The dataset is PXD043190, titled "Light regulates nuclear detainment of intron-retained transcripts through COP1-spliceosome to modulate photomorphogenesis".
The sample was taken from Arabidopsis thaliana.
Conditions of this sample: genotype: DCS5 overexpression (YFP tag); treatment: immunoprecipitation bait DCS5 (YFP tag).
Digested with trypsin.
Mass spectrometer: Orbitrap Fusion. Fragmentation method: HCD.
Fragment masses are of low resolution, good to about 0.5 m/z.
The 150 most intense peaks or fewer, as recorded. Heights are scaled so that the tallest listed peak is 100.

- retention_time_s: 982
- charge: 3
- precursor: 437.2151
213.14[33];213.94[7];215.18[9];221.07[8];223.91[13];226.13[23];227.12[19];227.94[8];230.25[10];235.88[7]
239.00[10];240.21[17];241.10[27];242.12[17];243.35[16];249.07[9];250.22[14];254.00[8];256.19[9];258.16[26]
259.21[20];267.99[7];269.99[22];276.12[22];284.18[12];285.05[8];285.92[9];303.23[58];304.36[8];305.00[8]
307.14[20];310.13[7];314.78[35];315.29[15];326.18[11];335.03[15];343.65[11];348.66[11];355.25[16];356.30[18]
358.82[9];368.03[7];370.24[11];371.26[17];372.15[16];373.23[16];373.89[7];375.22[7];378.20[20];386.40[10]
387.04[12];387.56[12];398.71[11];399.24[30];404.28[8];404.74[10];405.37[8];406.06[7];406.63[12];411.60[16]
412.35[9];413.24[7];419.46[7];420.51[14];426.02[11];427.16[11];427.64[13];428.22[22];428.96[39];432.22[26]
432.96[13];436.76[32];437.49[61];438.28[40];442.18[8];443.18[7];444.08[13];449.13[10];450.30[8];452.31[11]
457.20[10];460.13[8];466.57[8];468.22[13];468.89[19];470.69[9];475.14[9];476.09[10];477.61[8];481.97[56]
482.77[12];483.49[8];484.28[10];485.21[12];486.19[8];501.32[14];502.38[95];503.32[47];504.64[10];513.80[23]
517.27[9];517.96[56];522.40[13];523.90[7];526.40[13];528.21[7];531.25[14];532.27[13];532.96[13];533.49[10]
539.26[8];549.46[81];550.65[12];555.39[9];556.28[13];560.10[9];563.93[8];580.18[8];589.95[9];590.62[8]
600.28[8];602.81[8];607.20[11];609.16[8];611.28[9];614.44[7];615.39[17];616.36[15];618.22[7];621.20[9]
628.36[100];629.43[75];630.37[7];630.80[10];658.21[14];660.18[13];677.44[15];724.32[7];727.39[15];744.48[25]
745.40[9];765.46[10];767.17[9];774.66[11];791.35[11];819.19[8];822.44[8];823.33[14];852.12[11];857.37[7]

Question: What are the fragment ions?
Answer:
y5 628.36
y10²⁺ 549.46
y2 303.23
y5²⁺ 314.78
b2 213.14
y11³⁺ 399.24
y3 432.22
y9²⁺ 513.80
y4 531.25
b3 284.18
y6 765.46
y7 822.44

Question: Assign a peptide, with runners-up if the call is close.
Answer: DPAGM(+15.99)GHPVEKR
Match confidence: almost certain
Other candidates: n/a

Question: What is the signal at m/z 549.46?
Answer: m/z 549.46 is assigned as y10²⁺, that is, the last 10 residues (AGMGHPVEKR), charge 2+.

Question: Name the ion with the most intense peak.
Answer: The peak at m/z 628.36 is assigned to y5, which represents the last 5 residues (PVEKR), charge 1+.

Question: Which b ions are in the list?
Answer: b2 and b3.

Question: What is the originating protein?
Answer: ATP sulfurylase 1, chloroplastic (APS1, Q9LIK9), residues 351 to 362 (shared; other genes: 2).